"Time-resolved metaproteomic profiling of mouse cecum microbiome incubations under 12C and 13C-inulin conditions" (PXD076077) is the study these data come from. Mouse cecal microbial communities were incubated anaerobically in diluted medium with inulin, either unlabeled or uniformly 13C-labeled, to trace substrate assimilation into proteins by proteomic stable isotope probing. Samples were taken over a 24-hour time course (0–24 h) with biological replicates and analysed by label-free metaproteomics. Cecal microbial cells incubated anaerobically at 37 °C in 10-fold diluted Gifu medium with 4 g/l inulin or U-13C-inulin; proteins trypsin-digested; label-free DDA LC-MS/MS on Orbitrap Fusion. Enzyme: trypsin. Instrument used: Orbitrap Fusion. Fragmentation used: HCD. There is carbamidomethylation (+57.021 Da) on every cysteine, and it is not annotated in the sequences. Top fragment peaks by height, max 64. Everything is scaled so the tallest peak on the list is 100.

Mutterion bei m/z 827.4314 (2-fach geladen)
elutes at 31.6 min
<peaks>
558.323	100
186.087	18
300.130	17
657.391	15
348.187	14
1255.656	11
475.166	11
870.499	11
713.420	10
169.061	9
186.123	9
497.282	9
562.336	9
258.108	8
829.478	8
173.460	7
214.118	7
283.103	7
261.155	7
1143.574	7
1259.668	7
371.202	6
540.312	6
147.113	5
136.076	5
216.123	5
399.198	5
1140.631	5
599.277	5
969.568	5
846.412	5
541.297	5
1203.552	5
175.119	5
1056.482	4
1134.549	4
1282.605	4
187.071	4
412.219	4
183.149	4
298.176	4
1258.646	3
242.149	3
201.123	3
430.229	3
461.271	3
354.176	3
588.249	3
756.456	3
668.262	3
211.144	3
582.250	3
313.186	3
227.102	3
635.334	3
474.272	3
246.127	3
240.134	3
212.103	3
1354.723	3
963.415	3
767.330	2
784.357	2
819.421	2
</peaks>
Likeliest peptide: GQNVDGNVNVVPLSNK - 99%
PTMs: none
Elemental formula: C69H116N22O25
Explained intensity: 65%
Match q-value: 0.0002
Precursor neutral mass: 1652.848 Da
Order not fixed by the main ion series: G1-Q2, G6-N7
Ion assignments:
<peaks>
558.323	100 "y5"
186.087	18 "b2"
300.130	17 "b3"
657.391	15 "y6"
348.187	14 "y3"
1255.656	11 "y12"
475.166	11 "n/a"
870.499	11 "y8"
713.420	10 "n/a"
169.061	9 "b2-NH3"
186.123	9 "internal NV-CO"
497.282	9 "n/a"
562.336	9 "n/a"
258.108	8 "n/a"
829.478	8 "n/a"
173.460	7 "n/a"
214.118	7 "internal NV"
283.103	7 "b3-NH3"
261.155	7 "y2"
1143.574	7 "n/a"
1259.668	7 "n/a"
371.202	6 "a4"
540.312	6 "y5-H2O"
147.113	5 "y1"
136.076	5 "n/a"
216.123	5 "n/a"
399.198	5 "b4"
1140.631	5 "y11"
599.277	5 "n/a"
969.568	5 "y9"
846.412	5 "n/a"
541.297	5 "y5-NH3"
1203.552	5 "n/a"
175.119	5 "n/a"
1056.482	4 "n/a"
1134.549	4 "n/a"
1282.605	4 "n/a"
187.071	4 "n/a"
412.219	4 "internal PLSN"
183.149	4 "internal PL-CO"
298.176	4 "internal PLS"
1258.646	3 "n/a"
242.149	3 "n/a"
201.123	3 "internal LS"
430.229	3 "n/a"
461.271	3 "y4"
354.176	3 "n/a"
588.249	3 "n/a"
756.456	3 "y7"
668.262	3 "b7-NH3"
211.144	3 "internal PL"
582.250	3 "n/a"
313.186	3 "internal VNV"
227.102	3 "n/a"
635.334	3 "n/a"
474.272	3 "n/a"
246.127	3 "n/a"
240.134	3 "n/a"
212.103	3 "n/a"
1354.723	3 "y13"
963.415	3 "n/a"
767.330	2 "b8-NH3"
784.357	2 "b8"
819.421	2 "n/a"
</peaks>